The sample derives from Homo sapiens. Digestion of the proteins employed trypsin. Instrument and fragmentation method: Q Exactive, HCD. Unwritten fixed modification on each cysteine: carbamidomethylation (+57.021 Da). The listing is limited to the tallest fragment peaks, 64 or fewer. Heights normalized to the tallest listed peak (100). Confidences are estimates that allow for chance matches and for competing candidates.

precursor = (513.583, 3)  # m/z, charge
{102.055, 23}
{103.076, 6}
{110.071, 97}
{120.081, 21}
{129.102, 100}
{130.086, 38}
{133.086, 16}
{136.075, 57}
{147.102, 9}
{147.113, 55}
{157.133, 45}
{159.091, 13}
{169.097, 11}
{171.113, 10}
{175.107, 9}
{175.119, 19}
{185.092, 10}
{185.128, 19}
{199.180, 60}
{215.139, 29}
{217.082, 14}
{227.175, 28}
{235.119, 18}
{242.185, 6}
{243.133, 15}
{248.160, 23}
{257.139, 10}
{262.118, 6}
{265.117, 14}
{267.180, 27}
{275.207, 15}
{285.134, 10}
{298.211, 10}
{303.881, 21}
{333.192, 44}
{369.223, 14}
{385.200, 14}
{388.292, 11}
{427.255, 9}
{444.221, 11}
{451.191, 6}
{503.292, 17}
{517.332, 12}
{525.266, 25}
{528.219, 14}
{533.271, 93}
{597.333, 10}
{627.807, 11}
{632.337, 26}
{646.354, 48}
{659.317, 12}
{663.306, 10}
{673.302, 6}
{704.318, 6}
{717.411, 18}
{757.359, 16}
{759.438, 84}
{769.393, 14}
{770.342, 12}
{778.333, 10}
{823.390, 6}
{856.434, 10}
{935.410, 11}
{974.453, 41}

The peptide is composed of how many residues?
It has 12 residues.

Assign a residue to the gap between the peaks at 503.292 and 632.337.
The gap comes to 129.045. The residue that fits is glutamate (E), residue mass 129.043.

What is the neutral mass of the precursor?
1537.727 Da, the result of (m/z minus 1.00728) times 3.

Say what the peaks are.
y1 +R at 175.119; y4 +LQS at 503.292; y5 +E at 632.337; y6 +H at 769.393; y6 2+ at 385.200; y10 2+ at 627.807; b2 +HF at 285.134; b4 +NE at 528.219; b6 +LE at 770.342; a2 at 257.139; immonium E at 102.055; immonium H at 110.071; immonium F at 120.081

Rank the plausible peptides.
HFNELEHELQSR
Estimated confidence: confident

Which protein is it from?
Autophagy-related protein 9A (ATG9A, Q7Z3C6), residues 342 to 353.